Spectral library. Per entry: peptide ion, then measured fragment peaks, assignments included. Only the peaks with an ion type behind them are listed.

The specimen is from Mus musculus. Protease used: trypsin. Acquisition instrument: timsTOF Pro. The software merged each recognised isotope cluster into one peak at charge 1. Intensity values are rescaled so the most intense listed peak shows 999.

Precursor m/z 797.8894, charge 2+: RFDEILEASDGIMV
249.126 90 y2+
531.209 174 b4-NH3+
588.786 93 b10++
617.292 122 b11++
661.324 221 b5+
774.412 974 b6+
788.890 258 p-H2O++
903.456 999 b7+
1061.541 157 b9+
1176.546 232 b10+
1233.573 854 b11+
1318.662 266 a12+
1346.651 297 b12+
Probability: 99%